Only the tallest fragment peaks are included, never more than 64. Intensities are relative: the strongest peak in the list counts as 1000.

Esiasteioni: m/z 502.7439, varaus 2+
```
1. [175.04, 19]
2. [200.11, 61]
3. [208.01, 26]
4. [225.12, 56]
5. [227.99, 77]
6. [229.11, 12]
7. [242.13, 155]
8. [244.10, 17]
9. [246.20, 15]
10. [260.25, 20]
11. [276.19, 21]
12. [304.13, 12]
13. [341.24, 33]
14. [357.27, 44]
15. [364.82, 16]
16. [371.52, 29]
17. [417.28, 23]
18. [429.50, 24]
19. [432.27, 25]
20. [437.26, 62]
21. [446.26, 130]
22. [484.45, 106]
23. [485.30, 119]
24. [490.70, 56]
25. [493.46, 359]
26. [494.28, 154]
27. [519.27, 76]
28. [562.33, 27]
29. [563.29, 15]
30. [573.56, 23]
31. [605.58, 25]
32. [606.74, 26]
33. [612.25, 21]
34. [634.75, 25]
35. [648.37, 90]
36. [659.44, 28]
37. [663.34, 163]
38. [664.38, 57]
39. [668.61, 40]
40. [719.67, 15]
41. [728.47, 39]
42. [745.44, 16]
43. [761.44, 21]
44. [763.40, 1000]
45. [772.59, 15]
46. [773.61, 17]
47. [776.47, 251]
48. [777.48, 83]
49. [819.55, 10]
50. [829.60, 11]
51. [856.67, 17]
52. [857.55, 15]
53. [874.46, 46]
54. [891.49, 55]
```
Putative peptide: IQDESWAR
Reliability: 99%
PTMs: none; Molecular formula: C43H65N13O15; Explained intensity: 53%; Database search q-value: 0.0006; Source protein: assimilatory sulfite reductase (NADPH) (NWMN_2518, A0A0H3KFA9); Protein positions: 371-378; Observed mass: 1003.473 Da
Annotation: 246.20 = y2, 432.27 = y3, 519.27 = y4, 648.37 = y5, 763.40 = y6, 891.49 = y7, 446.26 = y7²⁺, 242.13 = b2, 357.27 = b3, 874.46 = y7-NH3, 225.12 = b2-NH3, 493.46 = precursor-H2O²⁺

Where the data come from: The specimen is from Staphylococcus aureus subsp. aureus str. Newman. The proteins had been digested by trypsin. The fragment scans are low resolution (about ±0.5 m/z).